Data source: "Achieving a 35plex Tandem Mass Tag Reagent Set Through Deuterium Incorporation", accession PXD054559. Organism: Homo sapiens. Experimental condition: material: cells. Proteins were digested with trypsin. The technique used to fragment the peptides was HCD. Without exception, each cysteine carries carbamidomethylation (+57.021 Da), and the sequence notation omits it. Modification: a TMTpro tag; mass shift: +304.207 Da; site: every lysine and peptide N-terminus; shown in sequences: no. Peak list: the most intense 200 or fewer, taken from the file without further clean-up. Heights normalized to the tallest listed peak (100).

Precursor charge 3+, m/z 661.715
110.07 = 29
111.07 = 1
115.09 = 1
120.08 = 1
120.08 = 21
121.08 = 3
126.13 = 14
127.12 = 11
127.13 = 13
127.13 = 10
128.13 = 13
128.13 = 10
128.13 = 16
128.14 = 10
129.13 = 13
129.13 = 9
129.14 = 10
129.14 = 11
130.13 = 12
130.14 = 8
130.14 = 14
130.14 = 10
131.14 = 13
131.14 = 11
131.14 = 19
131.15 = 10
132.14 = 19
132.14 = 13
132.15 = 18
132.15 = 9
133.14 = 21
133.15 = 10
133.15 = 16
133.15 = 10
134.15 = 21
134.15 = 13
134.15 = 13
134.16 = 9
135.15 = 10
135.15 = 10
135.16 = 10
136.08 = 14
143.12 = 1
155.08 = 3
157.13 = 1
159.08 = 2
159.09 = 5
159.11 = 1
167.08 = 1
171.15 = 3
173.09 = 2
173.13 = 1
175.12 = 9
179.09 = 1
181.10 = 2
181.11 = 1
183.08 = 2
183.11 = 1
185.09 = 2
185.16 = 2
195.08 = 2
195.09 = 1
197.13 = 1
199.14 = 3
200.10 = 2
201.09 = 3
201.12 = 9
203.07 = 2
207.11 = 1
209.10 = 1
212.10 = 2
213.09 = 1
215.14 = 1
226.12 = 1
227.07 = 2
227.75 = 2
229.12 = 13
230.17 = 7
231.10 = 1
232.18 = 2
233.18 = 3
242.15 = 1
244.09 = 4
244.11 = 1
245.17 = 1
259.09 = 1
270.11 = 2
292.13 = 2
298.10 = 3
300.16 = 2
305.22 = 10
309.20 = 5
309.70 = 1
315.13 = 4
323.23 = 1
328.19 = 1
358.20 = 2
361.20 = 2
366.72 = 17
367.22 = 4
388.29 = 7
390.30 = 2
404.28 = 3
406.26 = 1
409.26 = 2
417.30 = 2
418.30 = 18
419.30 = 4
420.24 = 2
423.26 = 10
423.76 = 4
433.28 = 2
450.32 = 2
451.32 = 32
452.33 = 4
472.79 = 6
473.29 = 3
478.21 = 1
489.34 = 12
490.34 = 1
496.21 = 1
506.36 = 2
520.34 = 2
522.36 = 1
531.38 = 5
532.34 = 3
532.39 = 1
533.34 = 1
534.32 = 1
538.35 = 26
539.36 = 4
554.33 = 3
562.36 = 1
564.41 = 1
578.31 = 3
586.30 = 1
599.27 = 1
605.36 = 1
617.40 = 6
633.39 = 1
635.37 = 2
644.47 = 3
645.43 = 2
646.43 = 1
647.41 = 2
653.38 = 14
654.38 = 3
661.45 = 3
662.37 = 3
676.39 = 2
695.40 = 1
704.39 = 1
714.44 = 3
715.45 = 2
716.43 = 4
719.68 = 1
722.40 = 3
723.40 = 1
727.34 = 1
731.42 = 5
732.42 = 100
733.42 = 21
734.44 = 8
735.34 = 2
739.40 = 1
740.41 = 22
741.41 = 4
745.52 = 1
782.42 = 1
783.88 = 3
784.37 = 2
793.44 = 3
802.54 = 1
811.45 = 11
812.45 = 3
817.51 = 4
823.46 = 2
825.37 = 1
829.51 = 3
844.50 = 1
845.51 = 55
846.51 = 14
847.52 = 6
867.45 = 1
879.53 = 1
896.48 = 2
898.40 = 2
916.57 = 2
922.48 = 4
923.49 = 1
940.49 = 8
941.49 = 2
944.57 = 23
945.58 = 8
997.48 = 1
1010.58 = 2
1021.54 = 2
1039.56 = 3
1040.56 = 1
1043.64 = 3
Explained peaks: [(451.32, "y1 +K"), (538.35, "y2 +S"), (653.38, "y3 +D"), (740.41, "y4 +S"), (811.45, "y5 +A"), (940.49, "y6 +E"), (1039.56, "y7 +V"), (418.30, "b1 +L"), (489.34, "b2 +A"), (617.40, "b3 +Q"), (732.42, "b4 +D"), (845.51, "b5 +L"), (944.57, "b6 +V"), (1043.64, "b7 +V"), (520.34, "y2-H2O"), (635.37, "y3-H2O"), (722.40, "y4-H2O"), (793.44, "y5-H2O"), (922.48, "y6-H2O"), (1021.54, "y7-H2O"), (390.30, "a1"), (817.51, "a5"), (916.57, "a6"), (159.08, "internal AS"), (171.15, "internal VV-CO"), (173.09, "internal EA-CO"), (183.08, "internal EA-H2O"), (199.14, "internal VV"), (200.10, "internal AQ"), (201.09, "internal EA"), (201.12, "internal DL-CO"), (203.07, "internal SD"), (229.12, "internal DL"), (244.09, "internal QD"), (300.16, "internal VEA"), (315.13, "internal AQD"), (328.19, "internal DLV"), (305.22, "intact tag"), (126.13, "tag reporter"), (127.12, "tag reporter"), (127.13, "tag reporter"), (127.13, "tag reporter"), (128.13, "tag reporter"), (128.13, "tag reporter"), (128.13, "tag reporter"), (128.14, "tag reporter"), (129.13, "tag reporter"), (129.13, "tag reporter"), (129.14, "tag reporter"), (129.14, "tag reporter"), (130.13, "tag reporter"), (130.14, "tag reporter"), (130.14, "tag reporter"), (130.14, "tag reporter"), (131.14, "tag reporter"), (131.14, "tag reporter"), (131.14, "tag reporter"), (131.15, "tag reporter"), (132.14, "tag reporter"), (132.14, "tag reporter"), (132.15, "tag reporter"), (132.15, "tag reporter"), (133.14, "tag reporter"), (133.15, "tag reporter"), (133.15, "tag reporter"), (133.15, "tag reporter"), (134.15, "tag reporter"), (134.15, "tag reporter"), (134.15, "tag reporter"), (134.16, "tag reporter"), (135.15, "tag reporter"), (135.15, "tag reporter"), (135.16, "tag reporter"), (419.30, "b1 isotope"), (452.33, "y1 isotope"), (490.34, "b2 isotope"), (539.36, "y2 isotope"), (654.38, "y3 isotope"), (723.40, "y4-H2O isotope"), (733.42, "b4 isotope"), (741.41, "y4 isotope"), (812.45, "y5 isotope"), (846.51, "b5 isotope"), (923.49, "y6-H2O isotope"), (941.49, "y6 isotope"), (945.58, "b6 isotope"), (1040.56, "y7 isotope")]
Best hit: LAQDLVVEASDSK
Reliability: secure, 99%
Modified residues: only the fixed ones
Explained intensity: 74%
Backbone bonds with an ion: 12 of 12
Source protein: Dystonin (DST, Q03001)
Position in protein: 5124-5136
Protein's organism: Homo sapiens
Neutral mass: 1982.123 Da
Order not fixed by the main ion series: none